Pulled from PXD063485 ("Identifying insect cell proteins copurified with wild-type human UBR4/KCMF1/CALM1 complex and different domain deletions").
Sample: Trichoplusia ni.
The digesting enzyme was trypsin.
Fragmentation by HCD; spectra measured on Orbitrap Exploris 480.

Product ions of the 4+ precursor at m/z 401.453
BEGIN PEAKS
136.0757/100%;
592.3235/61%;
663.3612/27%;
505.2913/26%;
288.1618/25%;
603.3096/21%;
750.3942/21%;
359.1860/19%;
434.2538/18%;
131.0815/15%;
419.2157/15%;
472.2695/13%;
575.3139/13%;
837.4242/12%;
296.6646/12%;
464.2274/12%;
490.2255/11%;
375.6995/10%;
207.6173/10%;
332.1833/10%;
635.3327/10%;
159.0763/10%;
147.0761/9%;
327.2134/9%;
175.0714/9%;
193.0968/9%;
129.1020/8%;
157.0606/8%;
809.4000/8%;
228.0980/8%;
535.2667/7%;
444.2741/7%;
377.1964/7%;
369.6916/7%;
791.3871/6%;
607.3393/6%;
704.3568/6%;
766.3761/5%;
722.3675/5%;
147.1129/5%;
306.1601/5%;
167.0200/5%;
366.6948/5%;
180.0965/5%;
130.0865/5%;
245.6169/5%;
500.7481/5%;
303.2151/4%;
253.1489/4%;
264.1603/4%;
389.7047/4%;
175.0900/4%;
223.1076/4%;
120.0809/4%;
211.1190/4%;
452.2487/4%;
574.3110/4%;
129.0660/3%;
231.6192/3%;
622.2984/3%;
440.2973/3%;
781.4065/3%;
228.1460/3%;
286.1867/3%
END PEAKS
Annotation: 136.0757 is Y immonium, 592.3235 is y5, 663.3612 is y6, 505.2913 is y4, 603.3096 is b5, 750.3942 is y7, 359.1860 is b3, 434.2538 is y3, 131.0815 is SA-CO internal, 419.2157 is y8^2, 472.2695 is ARML internal, 575.3139 is a5, 837.4242 is y8, 296.6646 is y5^2, 490.2255 is b4, 375.6995 is y7^2, 332.1833 is y6^2, 159.0763 is SA internal, 147.0761 is SS-CO internal, 175.0714 is SS internal, 129.1020 is y1-H2O, 157.0606 is SS-H2O internal, 766.3761 is b6, 147.1129 is y1, 366.6948 is y7-H2O^2, 180.0965 is b3^2, 130.0865 is y1-NH3, 245.6169 is b4^2, 500.7481 is y9^2, 303.2151 is y2, 253.1489 is y4^2, 175.0900 is a2, 574.3110 is y5-H2O, 228.1460 is AR internal, 286.1867 is y2-NH3
Peptide call: MARMLYSSASAMRK - 0.99
Calculated monoisotopic mass: 1601.7840 Da | Explained intensity: 73% | Backbone bonds with an ion: 11 of 13 | Observed mass: 1601.783 Da